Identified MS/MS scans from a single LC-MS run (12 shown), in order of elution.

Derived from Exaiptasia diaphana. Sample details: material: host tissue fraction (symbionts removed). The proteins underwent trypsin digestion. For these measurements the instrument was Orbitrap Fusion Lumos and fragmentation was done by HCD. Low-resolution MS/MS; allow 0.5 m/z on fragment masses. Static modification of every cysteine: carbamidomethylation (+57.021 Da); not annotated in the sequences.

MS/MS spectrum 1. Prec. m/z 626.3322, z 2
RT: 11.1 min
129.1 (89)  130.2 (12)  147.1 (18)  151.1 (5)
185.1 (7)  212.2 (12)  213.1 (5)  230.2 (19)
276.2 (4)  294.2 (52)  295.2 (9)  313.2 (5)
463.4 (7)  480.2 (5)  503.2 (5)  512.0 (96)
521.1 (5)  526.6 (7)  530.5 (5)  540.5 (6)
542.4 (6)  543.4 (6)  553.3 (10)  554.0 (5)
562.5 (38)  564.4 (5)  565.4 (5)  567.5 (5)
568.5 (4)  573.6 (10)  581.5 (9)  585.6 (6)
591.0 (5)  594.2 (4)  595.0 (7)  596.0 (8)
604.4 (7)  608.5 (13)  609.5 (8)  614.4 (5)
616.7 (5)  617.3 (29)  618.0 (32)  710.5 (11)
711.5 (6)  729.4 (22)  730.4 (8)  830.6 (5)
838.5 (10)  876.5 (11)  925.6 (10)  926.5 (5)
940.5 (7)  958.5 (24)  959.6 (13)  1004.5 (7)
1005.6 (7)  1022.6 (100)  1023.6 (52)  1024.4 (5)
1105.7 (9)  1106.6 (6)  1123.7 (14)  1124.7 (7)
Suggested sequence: KTPSKETADFK, almost certain, 99%
Modifications: none
Formula: C55H90N14O19
Monoisotopic mass: 1250.6507 Da
Precursor neutral mass: 1250.650 Da
Fragment ions:
147.1,y1
294.2,y2
581.5,y5
710.5,y6
838.5,y7
925.6,y8
1022.6,y9
512.0,y9++
1123.7,y10
562.5,y10++
230.2,b2
542.4,b5
958.5,b9
1105.7,b10
129.1,y1-H2O
276.2,y2-H2O
564.4,y5-NH3
1004.5,y9-H2O
212.2,b2-H2O
940.5,b9-H2O
553.3,b10++ or y10-H2O++
617.3,prec-H2O++
711.5,y6 13C
926.5,y8 13C
959.6,b9 13C
1023.6,y9 13C
1124.7,y10 13C

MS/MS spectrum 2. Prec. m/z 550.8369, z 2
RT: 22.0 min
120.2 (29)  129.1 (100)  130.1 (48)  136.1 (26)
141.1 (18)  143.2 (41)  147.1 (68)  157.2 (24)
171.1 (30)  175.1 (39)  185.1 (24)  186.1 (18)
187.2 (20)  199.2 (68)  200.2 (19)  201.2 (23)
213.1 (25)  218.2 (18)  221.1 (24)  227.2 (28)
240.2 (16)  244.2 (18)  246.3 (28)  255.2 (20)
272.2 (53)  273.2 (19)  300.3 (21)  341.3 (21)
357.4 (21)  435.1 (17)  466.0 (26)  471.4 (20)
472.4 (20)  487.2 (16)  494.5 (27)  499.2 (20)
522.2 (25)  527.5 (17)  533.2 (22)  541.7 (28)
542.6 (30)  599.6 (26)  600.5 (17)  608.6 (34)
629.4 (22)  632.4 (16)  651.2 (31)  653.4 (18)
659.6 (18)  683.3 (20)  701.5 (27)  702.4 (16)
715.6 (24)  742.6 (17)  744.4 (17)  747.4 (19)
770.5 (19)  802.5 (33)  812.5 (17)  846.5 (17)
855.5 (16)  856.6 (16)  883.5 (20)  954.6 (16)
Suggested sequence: GLTKNDILVK, almost certain, 99%
Modifications: none
Formula: C49H89N13O15
Monoisotopic mass: 1099.6601 Da
Protein match: Uncharacterized protein (A0A913X7A3)
Precursor neutral mass: 1099.659 Da
Fragment ions:
147.1,y1
246.3,y2
472.4,y4
701.5,y6
466.0,y8++
171.1,b2
272.2,b3
629.4,b6
742.6,b7
855.5,b8
954.6,b9
129.1,y1-H2O
341.3,y3-H2O
812.5,y7-NH3
143.2,a2
244.2,a3
702.4,y6 13C

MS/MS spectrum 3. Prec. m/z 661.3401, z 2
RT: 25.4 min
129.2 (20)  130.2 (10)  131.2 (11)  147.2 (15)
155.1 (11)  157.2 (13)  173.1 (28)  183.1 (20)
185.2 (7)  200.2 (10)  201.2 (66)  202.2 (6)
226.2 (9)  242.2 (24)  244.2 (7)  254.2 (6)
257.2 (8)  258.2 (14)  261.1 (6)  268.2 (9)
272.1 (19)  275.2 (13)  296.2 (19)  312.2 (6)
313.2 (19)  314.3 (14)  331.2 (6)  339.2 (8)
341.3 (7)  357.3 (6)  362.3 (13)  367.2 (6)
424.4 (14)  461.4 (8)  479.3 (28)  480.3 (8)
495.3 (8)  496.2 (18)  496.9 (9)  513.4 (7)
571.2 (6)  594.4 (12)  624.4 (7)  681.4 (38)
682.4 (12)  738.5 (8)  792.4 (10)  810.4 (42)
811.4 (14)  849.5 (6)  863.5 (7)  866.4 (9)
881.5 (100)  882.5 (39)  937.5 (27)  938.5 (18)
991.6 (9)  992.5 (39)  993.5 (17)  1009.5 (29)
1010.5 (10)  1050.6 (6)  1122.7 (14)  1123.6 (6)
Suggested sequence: EAAIAQNYVTNK, almost certain, 99%
Modifications: none
Formula: C57H92N16O20
Monoisotopic mass: 1320.6674 Da
Protein match: Mitochondrial import receptor subunit TOM70 (A0A913XK74)
Precursor neutral mass: 1320.666 Da
Fragment ions:
147.2,y1
261.1,y2
362.3,y3
461.4,y4
624.4,y5
738.5,y6
866.4,y7
937.5,y8
1050.6,y9
201.2,b2
272.1,b3
129.2,y1-H2O
849.5,y7-NH3
183.1,b2-H2O
254.2,b3-H2O
367.2,b4-H2O
681.4,b7-NH3
173.1,a2
357.3,a4
682.4,b7-NH3 13C
938.5,y8 13C

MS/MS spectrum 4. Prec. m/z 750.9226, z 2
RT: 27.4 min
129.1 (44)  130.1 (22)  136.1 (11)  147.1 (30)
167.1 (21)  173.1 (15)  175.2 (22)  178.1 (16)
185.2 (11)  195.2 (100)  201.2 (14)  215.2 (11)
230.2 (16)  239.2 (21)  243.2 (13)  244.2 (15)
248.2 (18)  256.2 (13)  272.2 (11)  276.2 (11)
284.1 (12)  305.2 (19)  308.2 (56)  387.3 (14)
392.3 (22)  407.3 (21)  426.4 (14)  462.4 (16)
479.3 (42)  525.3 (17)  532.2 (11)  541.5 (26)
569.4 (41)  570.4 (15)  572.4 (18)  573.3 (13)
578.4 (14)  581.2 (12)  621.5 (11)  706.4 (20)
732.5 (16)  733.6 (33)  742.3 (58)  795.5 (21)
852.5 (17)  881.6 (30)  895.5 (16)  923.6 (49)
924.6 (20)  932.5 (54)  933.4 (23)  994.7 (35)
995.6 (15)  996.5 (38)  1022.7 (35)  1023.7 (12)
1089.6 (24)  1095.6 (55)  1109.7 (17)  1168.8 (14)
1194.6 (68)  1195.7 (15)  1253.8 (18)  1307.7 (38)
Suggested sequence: VRVTIPEGAVSSGTK, almost certain, 99%
Modifications: none
Formula: C64H113N19O22
Monoisotopic mass: 1499.8308 Da
Precursor neutral mass: 1499.831 Da
Fragment ions:
147.1,y1
248.2,y2
305.2,y3
392.3,y4
479.3,y5
578.4,y6
706.4,y8
932.5,y10
256.2,b2
569.4,b5
795.5,b7
852.5,b8
923.6,b9
1022.7,b10
1109.7,b11
1253.8,b13
129.1,y1-H2O
230.2,y2-H2O
239.2,b2-NH3
541.5,a5
895.5,a9
742.3,prec-H2O++
570.4,b5 13C
924.6,b9 13C
933.4,y10 13C
1023.7,b10 13C

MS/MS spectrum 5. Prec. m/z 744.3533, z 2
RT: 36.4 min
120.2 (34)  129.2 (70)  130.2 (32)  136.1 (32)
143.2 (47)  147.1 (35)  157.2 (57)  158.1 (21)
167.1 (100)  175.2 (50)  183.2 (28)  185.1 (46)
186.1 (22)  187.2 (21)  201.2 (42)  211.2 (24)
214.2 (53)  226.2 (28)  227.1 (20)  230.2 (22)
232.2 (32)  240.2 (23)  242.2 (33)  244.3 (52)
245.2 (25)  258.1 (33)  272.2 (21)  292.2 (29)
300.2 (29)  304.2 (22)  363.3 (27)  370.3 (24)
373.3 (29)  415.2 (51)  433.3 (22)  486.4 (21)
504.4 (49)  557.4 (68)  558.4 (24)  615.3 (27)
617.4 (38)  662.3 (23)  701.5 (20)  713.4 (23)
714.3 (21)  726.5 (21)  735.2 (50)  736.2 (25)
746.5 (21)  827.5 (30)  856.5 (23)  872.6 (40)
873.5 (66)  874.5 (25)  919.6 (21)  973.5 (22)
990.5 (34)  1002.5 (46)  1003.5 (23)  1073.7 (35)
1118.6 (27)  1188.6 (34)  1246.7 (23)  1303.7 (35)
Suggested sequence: ALDDAEQQLAEER, almost certain, 99%
Modifications: none
Formula: C60H98N18O26
Monoisotopic mass: 1486.6900 Da
Protein match: Arginine and glutamate-rich protein 1 (A0A913XQC1)
Precursor neutral mass: 1486.692 Da
Fragment ions:
175.2,y1
304.2,y2
433.3,y3
504.4,y4
617.4,y5
373.3,y6++
873.5,y7
1002.5,y8
1073.7,y9
1188.6,y10
1303.7,y11
185.1,b2
300.2,b3
415.2,b4
486.4,b5
615.3,b6
856.5,y7-NH3
272.2,a3
157.2,a2 or y1-H2O
735.2,prec-H2O++
874.5,y7 13C
1003.5,y8 13C

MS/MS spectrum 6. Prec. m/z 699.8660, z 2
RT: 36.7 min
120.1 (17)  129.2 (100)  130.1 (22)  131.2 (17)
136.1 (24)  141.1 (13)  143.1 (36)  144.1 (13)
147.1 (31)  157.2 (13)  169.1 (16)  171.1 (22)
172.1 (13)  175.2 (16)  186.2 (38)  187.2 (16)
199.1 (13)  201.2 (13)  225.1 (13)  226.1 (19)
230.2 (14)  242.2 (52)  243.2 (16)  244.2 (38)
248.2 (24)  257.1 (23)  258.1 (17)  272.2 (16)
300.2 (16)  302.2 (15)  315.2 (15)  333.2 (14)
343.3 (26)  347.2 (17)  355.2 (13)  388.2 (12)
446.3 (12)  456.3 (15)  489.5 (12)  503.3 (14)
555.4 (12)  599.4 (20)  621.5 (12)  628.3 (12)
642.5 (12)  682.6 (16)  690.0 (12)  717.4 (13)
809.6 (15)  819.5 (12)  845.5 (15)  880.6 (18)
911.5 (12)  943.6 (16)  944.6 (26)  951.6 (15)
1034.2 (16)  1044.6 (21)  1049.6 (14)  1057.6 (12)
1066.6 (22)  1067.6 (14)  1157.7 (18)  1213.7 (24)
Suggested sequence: GKFDAASEFVVTK, almost certain, 99%
Modifications: none
Formula: C64H99N15O20
Monoisotopic mass: 1397.7191 Da
Protein match: NADH:ubiquinone oxidoreductase-like 20kDa subunit domain-containing protein (A0A913Y7M0)
Precursor neutral mass: 1397.717 Da
Fragment ions:
147.1,y1
248.2,y2
347.2,y3
446.3,y4
809.6,y7
880.6,y8
951.6,y9
1066.6,y10
1213.7,y11
186.2,b2
333.2,b3
129.2,y1-H2O
169.1,b2-NH3
315.2,b3-H2O
120.1,immonium F
1067.6,y10 13C

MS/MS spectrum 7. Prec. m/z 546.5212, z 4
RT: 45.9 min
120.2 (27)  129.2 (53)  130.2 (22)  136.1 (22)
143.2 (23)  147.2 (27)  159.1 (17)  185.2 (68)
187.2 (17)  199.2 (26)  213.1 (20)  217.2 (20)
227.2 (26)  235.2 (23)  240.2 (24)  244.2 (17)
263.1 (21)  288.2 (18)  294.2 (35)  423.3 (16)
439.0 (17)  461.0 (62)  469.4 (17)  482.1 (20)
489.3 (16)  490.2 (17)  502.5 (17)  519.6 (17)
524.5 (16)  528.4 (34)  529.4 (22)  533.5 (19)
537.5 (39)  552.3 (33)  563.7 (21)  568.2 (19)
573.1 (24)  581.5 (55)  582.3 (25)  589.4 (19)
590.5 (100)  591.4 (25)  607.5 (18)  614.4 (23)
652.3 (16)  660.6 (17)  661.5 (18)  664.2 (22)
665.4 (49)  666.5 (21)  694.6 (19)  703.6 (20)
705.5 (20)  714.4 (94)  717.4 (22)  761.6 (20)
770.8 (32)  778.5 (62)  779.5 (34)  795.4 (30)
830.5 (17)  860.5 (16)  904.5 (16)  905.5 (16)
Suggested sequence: EKYTFAHTSNPELLEEFK, highly likely, 95%
Modifications: none
Formula: C100H147N23O32
Monoisotopic mass: 2182.0582 Da
Protein match: Protein disulfide-isomerase (A0A913YKW8)
Precursor neutral mass: 2182.056 Da
Fragment ions:
147.2,y1
294.2,y2
423.3,y3
552.3,y4
665.4,y5
778.5,y6
533.5,b9++
590.5,b10++
703.6,b12++
129.2,y1-H2O
240.2,b2-H2O
652.3,b5-NH3
524.5,b9-H2O++
581.5,b10-H2O++
694.6,b12-H2O++
120.2,immonium F
136.1,immonium Y
666.5,y5 13C
779.5,y6 13C

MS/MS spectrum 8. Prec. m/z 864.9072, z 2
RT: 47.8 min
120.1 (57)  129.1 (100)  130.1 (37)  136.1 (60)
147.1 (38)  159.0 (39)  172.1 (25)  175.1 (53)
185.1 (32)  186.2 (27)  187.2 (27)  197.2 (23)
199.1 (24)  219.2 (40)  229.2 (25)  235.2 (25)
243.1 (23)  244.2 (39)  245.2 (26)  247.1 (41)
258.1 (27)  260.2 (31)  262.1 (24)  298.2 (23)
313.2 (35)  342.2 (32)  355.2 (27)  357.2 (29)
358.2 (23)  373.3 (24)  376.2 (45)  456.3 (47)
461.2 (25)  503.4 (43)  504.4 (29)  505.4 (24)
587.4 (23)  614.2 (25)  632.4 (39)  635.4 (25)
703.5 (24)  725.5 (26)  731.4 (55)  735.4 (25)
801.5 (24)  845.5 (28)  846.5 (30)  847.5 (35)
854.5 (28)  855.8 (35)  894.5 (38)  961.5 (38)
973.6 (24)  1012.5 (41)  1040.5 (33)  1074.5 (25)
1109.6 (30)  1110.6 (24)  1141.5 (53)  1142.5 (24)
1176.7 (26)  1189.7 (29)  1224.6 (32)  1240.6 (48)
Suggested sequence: VSGNFDSQYVEDQLK, almost certain, 99%
Modifications: none
Formula: C75H113N19O28
Monoisotopic mass: 1727.8002 Da
Protein match: Uncharacterized protein (A0A913XIG2)
Precursor neutral mass: 1727.800 Da
Fragment ions:
147.1,y1
260.2,y2
503.4,y4
632.4,y5
731.4,y6
894.5,y7
1109.6,y9
1224.6,y10
187.2,b2
244.2,b3
358.2,b4
129.1,y1-H2O
243.1,y2-NH3
855.8,prec-H2O++
120.1,immonium F
136.1,immonium Y
1110.6,y9 13C

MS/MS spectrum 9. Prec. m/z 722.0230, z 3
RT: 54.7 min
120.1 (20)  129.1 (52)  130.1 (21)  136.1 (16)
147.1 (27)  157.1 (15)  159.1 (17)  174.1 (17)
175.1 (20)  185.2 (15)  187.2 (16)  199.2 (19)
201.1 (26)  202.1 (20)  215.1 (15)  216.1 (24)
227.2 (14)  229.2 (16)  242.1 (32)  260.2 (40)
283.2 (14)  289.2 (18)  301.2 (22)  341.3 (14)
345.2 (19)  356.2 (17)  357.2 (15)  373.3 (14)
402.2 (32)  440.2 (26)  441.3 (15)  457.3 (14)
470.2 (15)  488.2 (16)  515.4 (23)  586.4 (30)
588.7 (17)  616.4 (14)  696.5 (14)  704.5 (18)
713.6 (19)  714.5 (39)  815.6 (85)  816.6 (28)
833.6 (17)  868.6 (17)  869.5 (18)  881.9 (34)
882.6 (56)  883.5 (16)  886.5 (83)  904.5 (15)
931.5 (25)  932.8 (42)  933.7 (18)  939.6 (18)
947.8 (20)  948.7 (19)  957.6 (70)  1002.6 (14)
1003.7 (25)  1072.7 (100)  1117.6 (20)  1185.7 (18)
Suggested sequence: NSVTPEEWEEFSNKNLLK, almost certain, 99%
Modifications: none
Formula: C96H146N24O33
Monoisotopic mass: 2163.0484 Da
Protein match: Tektin (A0A913Y4G8)
Precursor neutral mass: 2163.047 Da
Fragment ions:
147.1,y1
260.2,y2
373.3,y3
187.2,y3++
704.5,y11++
833.6,y13++
881.9,y14++
588.7,y14+++
932.8,y15++
301.2,b3
402.2,b4
129.1,y1-H2O
242.1,y2-H2O
283.2,b3-H2O
174.1,a2
120.1,immonium F
159.1,immonium W

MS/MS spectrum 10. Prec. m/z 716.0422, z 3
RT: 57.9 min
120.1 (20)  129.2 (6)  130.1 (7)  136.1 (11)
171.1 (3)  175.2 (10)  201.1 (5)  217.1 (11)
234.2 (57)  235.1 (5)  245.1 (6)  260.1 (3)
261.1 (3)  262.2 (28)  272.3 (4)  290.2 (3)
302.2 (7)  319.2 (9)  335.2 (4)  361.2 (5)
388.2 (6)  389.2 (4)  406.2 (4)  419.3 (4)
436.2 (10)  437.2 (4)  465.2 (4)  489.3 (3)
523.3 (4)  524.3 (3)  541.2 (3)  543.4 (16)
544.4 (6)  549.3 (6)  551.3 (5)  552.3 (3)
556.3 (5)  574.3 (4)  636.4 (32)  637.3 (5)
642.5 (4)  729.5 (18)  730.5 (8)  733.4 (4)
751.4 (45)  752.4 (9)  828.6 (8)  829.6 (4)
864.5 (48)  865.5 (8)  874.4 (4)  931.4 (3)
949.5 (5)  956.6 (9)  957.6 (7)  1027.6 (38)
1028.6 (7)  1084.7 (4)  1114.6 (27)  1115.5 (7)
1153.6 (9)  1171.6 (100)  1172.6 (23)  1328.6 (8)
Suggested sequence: LSSGGATPDYLQQVSVPIASR, almost certain, 99%
Modifications: none
Formula: C93H152N26O32
Monoisotopic mass: 2145.1066 Da
Protein match: Uncharacterized protein (A0A913YKW9)
Precursor neutral mass: 2145.105 Da
Fragment ions:
175.2,y1
262.2,y2
543.4,y5
272.3,y5++
642.5,y6
729.5,y7
828.6,y8
956.6,y9
1084.7,y10
201.1,b2
574.3,b7
949.5,b10
245.1,y2-NH3
556.3,b7-H2O
931.4,b10-H2O
260.1,a3
136.1,immonium Y
544.4,y5 13C
730.5,y7 13C
829.6,y8 13C
957.6,y9 13C

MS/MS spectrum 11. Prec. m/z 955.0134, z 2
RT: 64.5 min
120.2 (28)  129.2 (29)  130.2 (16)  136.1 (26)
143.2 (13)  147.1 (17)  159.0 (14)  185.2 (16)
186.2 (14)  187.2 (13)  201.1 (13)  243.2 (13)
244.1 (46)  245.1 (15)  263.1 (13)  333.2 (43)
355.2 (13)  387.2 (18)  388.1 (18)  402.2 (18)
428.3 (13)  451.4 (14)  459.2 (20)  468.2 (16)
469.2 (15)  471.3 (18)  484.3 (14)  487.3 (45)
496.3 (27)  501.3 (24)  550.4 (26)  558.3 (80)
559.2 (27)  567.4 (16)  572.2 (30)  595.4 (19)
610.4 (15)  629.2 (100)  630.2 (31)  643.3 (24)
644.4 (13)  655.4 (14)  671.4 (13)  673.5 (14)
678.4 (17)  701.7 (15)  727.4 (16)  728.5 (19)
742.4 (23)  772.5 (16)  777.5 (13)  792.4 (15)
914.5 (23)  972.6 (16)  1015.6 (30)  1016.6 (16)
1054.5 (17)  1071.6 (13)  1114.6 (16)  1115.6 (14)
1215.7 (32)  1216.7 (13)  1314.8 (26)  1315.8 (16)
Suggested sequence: FGQYVVTVTWSAVQVPK, almost certain, 99%
Modifications: none
Formula: C91H137N21O24
Monoisotopic mass: 1908.0145 Da
Precursor neutral mass: 1908.012 Da
Fragment ions:
147.1,y1
244.1,y2
471.3,y4
728.5,y7
914.5,y8
1015.6,y9
1114.6,y10
558.3,y10++
1215.7,y11
1314.8,y12
333.2,b3
496.3,b4
595.4,b5
129.2,y1-H2O
777.5,b7-H2O
468.2,a4
567.4,a5
136.1,immonium Y
159.0,immonium W
1016.6,y9 13C
1115.6,y10 13C
1216.7,y11 13C
1315.8,y12 13C

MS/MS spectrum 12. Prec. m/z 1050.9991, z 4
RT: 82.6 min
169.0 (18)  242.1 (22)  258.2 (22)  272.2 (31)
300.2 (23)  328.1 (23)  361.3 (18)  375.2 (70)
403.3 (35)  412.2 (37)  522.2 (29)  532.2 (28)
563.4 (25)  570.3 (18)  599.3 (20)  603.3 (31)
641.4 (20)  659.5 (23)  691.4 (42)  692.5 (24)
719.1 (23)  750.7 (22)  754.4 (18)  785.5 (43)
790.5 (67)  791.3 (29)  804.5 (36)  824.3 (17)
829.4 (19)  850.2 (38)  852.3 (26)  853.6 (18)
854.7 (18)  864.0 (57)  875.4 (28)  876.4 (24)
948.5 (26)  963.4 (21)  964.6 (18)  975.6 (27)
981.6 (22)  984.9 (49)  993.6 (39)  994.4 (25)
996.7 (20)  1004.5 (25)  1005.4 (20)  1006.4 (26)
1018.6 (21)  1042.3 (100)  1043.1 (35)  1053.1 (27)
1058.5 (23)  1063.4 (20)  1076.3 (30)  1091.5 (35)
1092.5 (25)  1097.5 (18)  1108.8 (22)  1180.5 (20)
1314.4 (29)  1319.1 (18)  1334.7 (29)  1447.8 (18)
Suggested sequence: WIAEVNDFLNDQEPAAGDPETLEAQLDQSEALQSDITK, highly likely, 90%
Modifications: none
Formula: C181H278N46O69
Monoisotopic mass: 4199.9659 Da
Precursor neutral mass: 4199.967 Da
Fragment ions:
361.3,y3
563.4,y5
691.4,y6
804.5,y7
875.4,y8
1004.5,y9
1091.5,y10
1334.7,y12
1447.8,y13
1108.8,y20++
1314.4,y25++
300.2,b2
599.3,b5
975.6,b8
993.6,b18++
1042.3,b19++
1097.5,b20-H2O++
272.2,a2
692.5,y6 13C
1092.5,y10 13C